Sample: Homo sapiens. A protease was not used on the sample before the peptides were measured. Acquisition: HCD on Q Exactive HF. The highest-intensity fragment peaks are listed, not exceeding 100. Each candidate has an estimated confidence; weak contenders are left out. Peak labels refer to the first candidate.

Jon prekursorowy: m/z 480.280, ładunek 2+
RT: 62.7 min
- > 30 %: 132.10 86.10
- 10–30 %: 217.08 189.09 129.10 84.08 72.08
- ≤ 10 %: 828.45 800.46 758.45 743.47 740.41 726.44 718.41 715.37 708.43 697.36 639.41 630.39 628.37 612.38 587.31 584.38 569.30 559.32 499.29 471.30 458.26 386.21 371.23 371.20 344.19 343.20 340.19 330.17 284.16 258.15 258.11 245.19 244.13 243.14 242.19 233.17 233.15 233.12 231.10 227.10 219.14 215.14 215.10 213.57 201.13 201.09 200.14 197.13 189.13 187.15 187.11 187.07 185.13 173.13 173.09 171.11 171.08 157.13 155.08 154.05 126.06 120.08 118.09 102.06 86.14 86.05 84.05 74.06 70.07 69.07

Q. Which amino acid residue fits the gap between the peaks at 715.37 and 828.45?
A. The gap equals 113.08 and corresponds to leucine or isoleucine (L/I), which has a residue mass of 113.08.

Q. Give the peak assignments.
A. 84.05: immonium E-18 | 84.08: immonium K-17 | 86.10: immonium L/I | 102.06: immonium E | 132.10: y1 | 157.13: int. AI-28 | 185.13: int. AI | 187.07: int. EG | 189.09: a2 | 215.14: int. EL-28 | 217.08: b2 | 242.19: int. LK | 243.14: int. EL | 245.19: y2 | 258.11: int. EGA | 258.15: int. KE | 330.17: b3 | 371.20: int. EGAI | 371.23: int. ELK | 386.21: int. KEGA | 458.26: b4 | 559.32: a5 | 569.30: b5-18 | 587.31: b5 | 612.38: y6-18 | 630.39: y6 | 697.36: b7-18 | 715.37: b7 | 726.44: y7-17 | 743.47: y7 | 800.46: a8 | 828.45: b8

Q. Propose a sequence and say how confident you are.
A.
1. SELKEGAIL	confident, 99%

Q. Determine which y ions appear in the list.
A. y1, y2, y6 and y7.

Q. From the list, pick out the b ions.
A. b2, b3, b4, b5, b7 and b8.

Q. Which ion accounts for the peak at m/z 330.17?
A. m/z 330.17 corresponds to b3, i.e. the first 3 residues (SEL), charge 1+.